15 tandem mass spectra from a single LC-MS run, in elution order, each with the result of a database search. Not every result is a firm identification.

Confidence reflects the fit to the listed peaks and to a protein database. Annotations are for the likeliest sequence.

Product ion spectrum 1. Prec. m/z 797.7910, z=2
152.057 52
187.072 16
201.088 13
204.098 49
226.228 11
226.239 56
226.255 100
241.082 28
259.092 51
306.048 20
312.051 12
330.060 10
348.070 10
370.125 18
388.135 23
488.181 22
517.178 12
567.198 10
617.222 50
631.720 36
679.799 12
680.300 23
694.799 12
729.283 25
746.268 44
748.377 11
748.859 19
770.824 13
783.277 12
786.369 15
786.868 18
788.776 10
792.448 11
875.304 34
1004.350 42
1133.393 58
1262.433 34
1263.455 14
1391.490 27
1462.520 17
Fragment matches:
  204.10 y2+
  488.18 b4+
  617.22 b5+
  746.27 b6+
  875.30 b7+
  1004.35 b8+
  1133.39 b9+
  1262.43 b10+
  1391.49 b11+
  1462.52 b12+
  187.07 y2-NH3+
  788.78 precursor-H2O++
  370.13 int EEE-H2O
  388.14 int EEE
  517.18 int EEEE
Ranked matches:
  PNM[+15.9949]EEEEEEEEAN [very high]
PTMs: oxidation on M3
Share of listed intensity explained: 43%
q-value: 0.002
Precursor neutral mass: 1593.567 Da

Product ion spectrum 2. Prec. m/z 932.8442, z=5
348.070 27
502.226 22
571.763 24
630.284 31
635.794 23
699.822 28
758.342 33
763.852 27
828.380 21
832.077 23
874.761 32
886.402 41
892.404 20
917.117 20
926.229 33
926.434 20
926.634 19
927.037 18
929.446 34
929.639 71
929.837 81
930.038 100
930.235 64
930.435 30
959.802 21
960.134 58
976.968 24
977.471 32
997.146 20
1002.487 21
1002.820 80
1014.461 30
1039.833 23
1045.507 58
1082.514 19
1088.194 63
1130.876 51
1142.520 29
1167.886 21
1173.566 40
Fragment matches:
  977.47 y19++
  832.08 y23+++
  874.76 y24+++
  960.13 y26+++
  1002.82 y27+++
  1045.51 y28+++
  1088.19 y29+++
  1130.88 y30+++
  1173.57 y31+++
  502.23 b4+
  630.28 b5+
  758.34 b6+
  886.40 b7+
  1014.46 b8+
  1142.52 b9+
  571.76 b9++
  635.79 b10++
  699.82 b11++
  763.85 b12++
  929.45 precursor-NH3^5
  929.64 precursor-NH3^5 isotope
  929.84 precursor-NH3^5 2nd isotope
  930.04 precursor-NH3^5 3rd isotope
Ranked matches:
  RSEEQQQQQQQQQQQQQQQQRPPPSSTSSSVADNN[+0.9840]RPPSR [very low]
  RSEEQQQQQQQQQQQQQQQQRPPPSSTSSSVADN[+0.9840]NRPPSR [very low]
  RSEEQQQQQQQQQQQQQQQQRPPPSSTSSSVADNNRPPSR picked at isotope +1 [very low]
  RSEEQQQQQQQQQ[+0.9840]QQQQQQQRPPPSSTSSSVADNNRPPSR [very low]
Precursor neutral mass: 4659.185 Da

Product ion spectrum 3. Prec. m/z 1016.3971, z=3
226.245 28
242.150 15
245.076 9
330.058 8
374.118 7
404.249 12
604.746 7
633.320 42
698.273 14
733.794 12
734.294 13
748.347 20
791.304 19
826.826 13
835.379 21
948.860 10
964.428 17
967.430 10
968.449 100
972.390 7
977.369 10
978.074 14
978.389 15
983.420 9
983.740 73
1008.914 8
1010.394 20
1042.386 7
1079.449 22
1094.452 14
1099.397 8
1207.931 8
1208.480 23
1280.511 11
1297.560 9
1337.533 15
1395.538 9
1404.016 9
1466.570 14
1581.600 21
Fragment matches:
  404.25 y3+
  633.32 y6+
  748.35 y7+
  835.38 y8+
  964.43 y9+
  1079.45 y10+
  1208.48 y11+
  604.75 y11++
  1337.53 y12+
  826.83 y15++
  948.86 y17++
  977.37 y18++
  1099.40 y20++
  242.15 b2+
  1094.45 b9+
  1280.51 b11+
  1395.54 b12+
  698.27 b12++
  1466.57 b13+
  733.79 b13++
  1581.60 b14+
  791.30 b14++
  1042.39 b18++
  1207.93 b21++
  1297.56 b12-H3PO4+
  983.74 precursor-H3PO4+++
  1010.39 precursor-H2O+++
  245.08 int DE
  374.12 int DEE
  734.29 b13++ isotope
Ranked matches:
  IQGLRS[+79.9663]DEDGEDADEEEDESN[+0.9840]GGDKEK [high]
PTMs: phosphorylation on S6 and deamidation on N21
Share of listed intensity explained: 70%
Precursor neutral mass: 3046.169 Da

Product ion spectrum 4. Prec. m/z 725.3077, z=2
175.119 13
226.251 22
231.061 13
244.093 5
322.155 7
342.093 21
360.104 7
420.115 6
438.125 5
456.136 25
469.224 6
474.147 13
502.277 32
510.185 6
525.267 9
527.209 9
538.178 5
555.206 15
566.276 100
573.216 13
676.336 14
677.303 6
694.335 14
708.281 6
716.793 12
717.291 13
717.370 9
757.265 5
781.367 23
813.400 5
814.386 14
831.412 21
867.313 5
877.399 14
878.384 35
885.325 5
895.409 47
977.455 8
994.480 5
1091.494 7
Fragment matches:
  175.12 y1+
  322.16 y2+
  469.22 y3+
  566.28 y4+
  694.34 y5+
  781.37 y6+
  895.41 y7+
  994.48 y8+
  231.06 b2+
  342.09 b3+
  456.14 b4+
  555.21 b5+
  502.28 y4-CH4SO+
  677.30 y5-NH3+
  717.37 y6-CH4SO+
  831.41 y7-CH4SO+
  877.40 y7-H2O+
  878.38 y7-NH3+
  977.46 y8-NH3+
  1091.49 y9-NH3+
  438.13 b4-H2O+
  538.18 b5-NH3+
  867.31 b8-NH3+
  527.21 a5+
  716.79 precursor-NH3++
  717.29 precursor-NH3++ isotope
Ranked matches:
  DDE[-18.0106]NVNSQPFM[+15.9949]R [moderate]
  D[-18.0106]DENVNSQPFM[+15.9949]R [very low]
  DD[-18.0106]ENVNSQPFM[+15.9949]R [very low]
Localization is not certain.
Precursor neutral mass: 1448.601 Da

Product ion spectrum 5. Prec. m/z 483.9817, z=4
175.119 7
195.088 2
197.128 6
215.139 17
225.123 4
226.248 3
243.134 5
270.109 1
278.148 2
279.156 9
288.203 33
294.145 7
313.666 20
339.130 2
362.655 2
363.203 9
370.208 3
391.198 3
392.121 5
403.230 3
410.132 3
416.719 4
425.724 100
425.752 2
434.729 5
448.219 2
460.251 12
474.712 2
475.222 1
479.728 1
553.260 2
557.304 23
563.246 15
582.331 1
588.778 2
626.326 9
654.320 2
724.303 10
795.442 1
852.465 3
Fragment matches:
  175.12 y1+
  553.26 y9++
  588.78 y10++
  195.09 b2+
  474.71 y7-NH3++
  479.73 precursor-NH3++++
Ranked matches:
  GHYLNATAGT[-18.0106]C[+57.0215]EEMIKR [very low]
  GHYLNATAGT[-18.0106]C[+57.0215]EEMLKR [very low]
Leucine and isoleucine cannot be told apart here.
Precursor neutral mass: 1931.898 Da

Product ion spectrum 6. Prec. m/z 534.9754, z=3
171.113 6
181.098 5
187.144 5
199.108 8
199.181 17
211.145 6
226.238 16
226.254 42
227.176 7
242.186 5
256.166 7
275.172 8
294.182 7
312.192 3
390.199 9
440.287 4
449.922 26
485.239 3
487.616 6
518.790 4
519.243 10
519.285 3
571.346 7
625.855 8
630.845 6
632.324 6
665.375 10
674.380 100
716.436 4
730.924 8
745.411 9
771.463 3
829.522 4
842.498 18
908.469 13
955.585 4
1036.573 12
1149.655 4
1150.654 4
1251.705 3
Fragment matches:
  275.17 y3+
  390.20 y4+
  519.24 y5+
  632.32 y6+
  745.41 y7+
  908.47 y8+
  1036.57 y9+
  518.79 y9++
  1149.66 y10+
  625.86 y11++
  674.38 y12++
  449.92 y12+++
  730.92 y13++
  487.62 y13+++
  256.17 b3+
  665.38 y12-H2O++
  171.11 int PT-CO
  181.10 int PT-H2O
  199.11 int PT
  199.18 int LI-CO
  211.15 int IP
  227.18 int LI
  242.19 int IK
  294.18 int IPT-H2O
  312.19 int IPT
  440.29 int PTIK
  519.29 int YLIE
  716.44 int PTIKYL
  1150.65 y10+ isotope
Ranked matches:
  AAIPTIKYLIEN[+0.9840]GAK [very high]
PTMs: deamidation on N12
Share of listed intensity explained: 74%
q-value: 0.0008
Precursor neutral mass: 1601.904 Da

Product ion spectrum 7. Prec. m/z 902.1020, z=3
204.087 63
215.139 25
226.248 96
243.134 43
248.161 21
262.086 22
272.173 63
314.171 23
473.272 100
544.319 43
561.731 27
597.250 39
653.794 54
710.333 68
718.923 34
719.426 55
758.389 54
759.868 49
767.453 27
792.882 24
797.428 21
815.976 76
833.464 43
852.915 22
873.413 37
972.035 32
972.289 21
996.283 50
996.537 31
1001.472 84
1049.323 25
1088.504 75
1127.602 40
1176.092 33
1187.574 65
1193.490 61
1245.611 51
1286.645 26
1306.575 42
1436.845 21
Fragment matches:
  248.16 y2+
  473.27 y4+
  758.39 y7+
  873.41 y8+
  262.09 b2+
Ranked matches:
  NM[+15.9949]ITGAAQ[+0.9840]MDGGILVVSGPDGPMPQTK picked at isotope +2 [low]
  NM[+15.9949]ITGAAQMDGGILVVSGPDGPMPQTK picked at isotope +3 [very low]
  N[+0.9840]M[+15.9949]ITGAAQMDGGILVVSGPDGPMPQTK picked at isotope +2 [very low]
The 1 Da shift has two readings: isotope or deamidation.
Precursor neutral mass: 2703.284 Da (M+2 peak)

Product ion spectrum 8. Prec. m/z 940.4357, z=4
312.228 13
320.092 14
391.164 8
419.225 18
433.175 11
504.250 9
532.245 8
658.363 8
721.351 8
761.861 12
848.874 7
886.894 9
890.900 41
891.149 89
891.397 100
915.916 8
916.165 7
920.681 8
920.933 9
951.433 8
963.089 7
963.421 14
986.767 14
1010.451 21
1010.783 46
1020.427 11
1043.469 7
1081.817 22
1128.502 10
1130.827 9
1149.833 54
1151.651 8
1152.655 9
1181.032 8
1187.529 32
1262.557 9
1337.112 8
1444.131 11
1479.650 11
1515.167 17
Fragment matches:
  419.23 y4+
  1020.43 y9+
  761.86 y13++
  951.43 y16++
  1181.03 y20++
  1262.56 y21++
  1444.13 y24++
  963.09 y24+++
  1479.65 y25++
  986.77 y25+++
  1515.17 y26++
  1010.45 y26+++
  1043.47 y27+++
  1081.82 y28+++
  1130.83 y29+++
  1149.83 y30+++
  1187.53 y31+++
  890.90 y31++++
  312.23 b3+
  1128.50 y19-H2O++
  320.09 int GM[+15.9949]D
  433.18 int IGM[+15.9949]D
  891.15 y31++++ isotope
  891.40 y31++++ 2nd isotope
  963.42 y24+++ isotope
  1010.78 y26+++ isotope
Ranked matches:
  VVIGM[+15.9949]DVAASEFYSEDKTYDLNFKEENNN[+0.9840]GSQK [moderate]
  VVIGM[+15.9949]DVAASEFYSEDKTYDLNFKEEN[+0.9840]NNGSQK [very low]
  VVIGM[+15.9949]DVAASEFYSEDKTYDLNFKEENN[+0.9840]NGSQK [very low]
Localization is not certain.
Precursor neutral mass: 3757.714 Da

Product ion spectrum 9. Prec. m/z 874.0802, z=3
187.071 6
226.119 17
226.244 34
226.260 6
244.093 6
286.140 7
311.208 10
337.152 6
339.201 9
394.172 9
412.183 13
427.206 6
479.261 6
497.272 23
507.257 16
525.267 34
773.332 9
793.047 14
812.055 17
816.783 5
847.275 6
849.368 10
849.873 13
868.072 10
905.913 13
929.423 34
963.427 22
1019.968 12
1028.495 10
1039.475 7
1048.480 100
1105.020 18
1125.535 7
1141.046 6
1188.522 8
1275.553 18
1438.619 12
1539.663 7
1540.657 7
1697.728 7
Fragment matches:
  427.21 y3+
  773.33 y5+
  929.42 y7+
  1028.50 y8+
  1188.52 y9+
  1275.55 y10+
  1438.62 y11+
  1539.66 y12+
  1697.73 y14+
  849.37 y14++
  905.91 y15++
  963.43 y16++
  1019.97 y17++
  1048.48 y18++
  1105.02 y19++
  793.05 y21+++
  812.06 y22+++
  187.07 b2+
  244.09 b3+
  412.18 b5+
  525.27 b6+
  1039.48 y18-H2O++
  394.17 b5-H2O+
  507.26 b6-H2O+
  497.27 a6+
  868.07 precursor-H2O+++
  226.12 int GPA
  286.14 int GID
  339.20 int GPAI
  849.87 y14++ isotope
  1540.66 y12+ isotope
Ranked matches:
  GEGPAIGIDLGTTYSC[+57.0215]VGVW[+31.9898]QHDR [high]
PTMs: carbamidomethylation on C16 and dioxidation on W20
Share of listed intensity explained: 85%
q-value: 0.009
Precursor neutral mass: 2619.219 Da

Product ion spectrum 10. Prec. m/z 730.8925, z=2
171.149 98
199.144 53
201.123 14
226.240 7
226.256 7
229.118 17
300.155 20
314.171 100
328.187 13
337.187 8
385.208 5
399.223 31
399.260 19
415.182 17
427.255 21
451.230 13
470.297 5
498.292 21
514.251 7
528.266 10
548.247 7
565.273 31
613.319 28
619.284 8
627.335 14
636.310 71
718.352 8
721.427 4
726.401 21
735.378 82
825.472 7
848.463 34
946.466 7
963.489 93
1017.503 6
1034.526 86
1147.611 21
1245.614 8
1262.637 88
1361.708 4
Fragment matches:
  337.19 y2+
  451.23 y3+
  565.27 y4+
  636.31 y5+
  735.38 y6+
  848.46 y7+
  963.49 y8+
  1034.53 y9+
  1147.61 y10+
  1262.64 y11+
  1361.71 y12+
  199.14 b2+
  314.17 b3+
  427.26 b4+
  498.29 b5+
  613.32 b6+
  726.40 b7+
  825.47 b8+
  548.25 y4-NH3+
  619.28 y5-NH3+
  718.35 y6-NH3+
  946.47 y8-NH3+
  1017.50 y9-NH3+
  1245.61 y11-NH3+
  171.15 a2+
  399.26 a4+
  470.30 a5+
  201.12 int DL-CO
  229.12 int DL
  300.16 int DLA
  328.19 int VDL
  399.22 int VDLA
  415.18 int DLAD
Ranked matches:
  VVDLADIVANNW[+3.9949]K [high]
PTMs: oxidation to kynurenine on W12
Share of listed intensity explained: 95%
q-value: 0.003
Precursor neutral mass: 1459.770 Da

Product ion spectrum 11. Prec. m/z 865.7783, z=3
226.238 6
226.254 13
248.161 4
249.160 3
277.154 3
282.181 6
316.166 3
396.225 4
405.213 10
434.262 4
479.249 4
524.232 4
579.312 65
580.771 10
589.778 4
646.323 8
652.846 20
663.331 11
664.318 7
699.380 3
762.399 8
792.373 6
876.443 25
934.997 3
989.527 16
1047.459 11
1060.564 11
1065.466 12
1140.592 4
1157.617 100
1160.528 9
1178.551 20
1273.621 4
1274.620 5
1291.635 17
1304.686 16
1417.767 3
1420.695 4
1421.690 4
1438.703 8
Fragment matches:
  248.16 y2+
  434.26 y4+
  663.33 y6+
  762.40 y7+
  876.44 y8+
  989.53 y9+
  1060.56 y10+
  1157.62 y11+
  579.31 y11++
  1304.69 y12+
  652.85 y12++
  1417.77 y13+
  277.15 b2+
  405.21 b3+
  664.32 b5+
  792.37 b6+
  1065.47 b9+
  1178.55 b10+
  1291.64 b11+
  1438.70 b12+
  1140.59 y11-NH3+
  1047.46 b9-H2O+
  1273.62 b11-H2O+
  1274.62 b11-NH3+
  1420.70 b12-H2O+
  1421.69 b12-NH3+
  249.16 a2+
  282.18 int PAI
  316.17 int FPA
  396.23 int PAIN
Ranked matches:
  LYQMQQN[+0.9840]GTLLFPAINVNDSVTK [high]
PTMs: deamidation on N7
Share of listed intensity explained: 87%
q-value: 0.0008
Precursor neutral mass: 2594.313 Da

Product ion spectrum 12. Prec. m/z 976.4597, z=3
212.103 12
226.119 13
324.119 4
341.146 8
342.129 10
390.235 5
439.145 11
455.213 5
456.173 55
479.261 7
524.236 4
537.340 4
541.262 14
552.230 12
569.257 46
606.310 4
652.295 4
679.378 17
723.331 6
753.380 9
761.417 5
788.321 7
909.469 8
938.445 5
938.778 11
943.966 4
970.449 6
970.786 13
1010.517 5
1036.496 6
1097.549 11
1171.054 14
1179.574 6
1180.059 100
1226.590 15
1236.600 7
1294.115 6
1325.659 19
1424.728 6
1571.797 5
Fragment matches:
  390.24 y3+
  606.31 y5+
  753.38 y6+
  909.47 y8+
  1010.52 y9+
  1097.55 y10+
  1226.59 y11+
  1325.66 y12+
  1424.73 y13+
  1571.80 y14+
  1036.50 y20++
  1180.06 y22++
  1236.60 y23++
  1294.12 y24++
  938.45 y26+++
  212.10 b2+
  341.15 b3+
  456.17 b4+
  569.26 b5+
  1171.05 y22-H2O++
  324.12 b3-NH3+
  439.15 b4-NH3+
  552.23 b5-NH3+
  541.26 a5+
  970.45 precursor-H2O+++
  970.79 precursor-NH3+++
  342.13 int PED
  455.21 int PEDI
  938.78 y26+++ isotope
Ranked matches:
  NPEDIPW[+3.9949]GEAGADFVVESTGVFTDKDK [high]
PTMs: oxidation to kynurenine on W7
Share of listed intensity explained: 85%
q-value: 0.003
Precursor neutral mass: 2926.357 Da

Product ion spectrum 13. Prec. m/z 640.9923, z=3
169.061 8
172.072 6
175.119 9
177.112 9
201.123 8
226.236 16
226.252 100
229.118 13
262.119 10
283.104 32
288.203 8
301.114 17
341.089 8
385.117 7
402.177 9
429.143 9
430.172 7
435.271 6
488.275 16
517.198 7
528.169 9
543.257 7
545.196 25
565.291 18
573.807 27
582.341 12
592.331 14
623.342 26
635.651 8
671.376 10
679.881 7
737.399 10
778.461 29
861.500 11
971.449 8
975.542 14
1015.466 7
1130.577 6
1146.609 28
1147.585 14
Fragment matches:
  175.12 y1+
  288.20 y2+
  435.27 y3+
  582.34 y4+
  778.46 y6+
  861.50 y7+
  975.54 y8+
  488.28 y8++
  1146.61 y10+
  573.81 y10++
  623.34 y11++
  679.88 y12++
  737.40 y13++
  301.11 b3+
  565.29 y10-NH3++
  671.38 y12-NH3++
  169.06 b2-H2O+
  283.10 b3-H2O+
  430.17 b4-H2O+
  545.20 b5-H2O+
  172.07 int GN
  201.12 int DL-CO
  229.12 int DL
  262.12 int NF
Ranked matches:
  EGNFDLVGNNT[-18.0106]PVFFIR [high]
PTMs: dehydration on T11
Share of listed intensity explained: 60%
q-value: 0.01
Precursor neutral mass: 1919.955 Da

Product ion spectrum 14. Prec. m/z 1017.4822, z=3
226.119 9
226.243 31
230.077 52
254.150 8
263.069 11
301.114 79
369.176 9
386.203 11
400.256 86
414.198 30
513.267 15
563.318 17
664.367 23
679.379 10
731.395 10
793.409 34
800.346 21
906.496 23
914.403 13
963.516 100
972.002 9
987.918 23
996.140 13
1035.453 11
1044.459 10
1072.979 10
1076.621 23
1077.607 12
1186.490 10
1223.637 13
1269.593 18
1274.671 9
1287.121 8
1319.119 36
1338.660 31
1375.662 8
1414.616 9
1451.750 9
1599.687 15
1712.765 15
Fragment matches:
  400.26 y4+
  563.32 y5+
  664.37 y6+
  793.41 y7+
  906.50 y8+
  963.52 y9+
  1223.64 y11+
  1338.66 y12+
  1451.75 y13+
  1269.59 y22++
  1319.12 y23++
  1375.66 y24++
  230.08 b2+
  301.11 b3+
  414.20 b4+
  513.27 b5+
  1599.69 b14+
  800.35 b14++
  1712.77 b15+
  914.40 b16++
  987.92 b17++
  1044.46 b18++
  1072.98 b19++
  1274.67 y12-CH4SO+
  1287.12 y23-CH4SO++
  1035.45 b18-H2O++
  386.20 a4+
  996.14 precursor-CH4SO+++
  254.15 int PGV
  263.07 int DM[+15.9949]
Ranked matches:
  N[+0.9840]NAIVC[+57.0215]NIGHFDNEIDM[+15.9949]LGLETYPGVK [low]
  NN[+0.9840]AIVC[+57.0215]NIGHFDNEIDM[+15.9949]LGLETYPGVK [low]
Localization is not certain.
Precursor neutral mass: 3049.425 Da

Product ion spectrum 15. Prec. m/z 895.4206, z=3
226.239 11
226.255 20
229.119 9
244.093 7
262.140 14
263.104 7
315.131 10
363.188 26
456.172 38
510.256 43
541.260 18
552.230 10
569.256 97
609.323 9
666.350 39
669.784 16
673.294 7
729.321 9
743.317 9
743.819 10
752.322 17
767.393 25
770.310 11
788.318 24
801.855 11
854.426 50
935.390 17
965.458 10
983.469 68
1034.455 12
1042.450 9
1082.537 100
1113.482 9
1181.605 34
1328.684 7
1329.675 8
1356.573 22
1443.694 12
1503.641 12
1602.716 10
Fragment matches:
  262.14 y2+
  363.19 y3+
  510.26 y4+
  609.32 y5+
  666.35 y6+
  767.39 y7+
  854.43 y8+
  983.47 y9+
  1082.54 y10+
  1181.61 y11+
  1328.68 y12+
  1443.69 y13+
  456.17 b4+
  569.26 b5+
  1042.45 b9+
  1113.48 b10+
  1356.57 b13+
  1503.64 b14+
  1602.72 b15+
  965.46 y9-H2O+
  552.23 b5-NH3+
  541.26 a5+
  229.12 int DI
  244.09 int GAD
  263.10 int DF
  315.13 int GEAG
Ranked matches:
  NPEDIPW[+3.9949]GEAGADFVVESTGVFTDK [high]
PTMs: oxidation to kynurenine on W7
Share of listed intensity explained: 79%
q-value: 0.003
Precursor neutral mass: 2683.240 Da

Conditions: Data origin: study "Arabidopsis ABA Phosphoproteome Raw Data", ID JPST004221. Sample organism: Arabidopsis thaliana. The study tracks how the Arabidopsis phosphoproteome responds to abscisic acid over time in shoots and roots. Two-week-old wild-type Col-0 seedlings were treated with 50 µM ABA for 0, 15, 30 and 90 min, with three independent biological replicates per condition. Recorded for this sample: strain: Col-0; genotype: wild type; material: shoot; treatment: abscisic acid (ABA); dose: 50 µM; time: 90 min; extract: phosphopeptide enrichment (HAMMOC). Peptides were generated by digestion with trypsin. Which instrument and fragmentation? Q Exactive and HCD.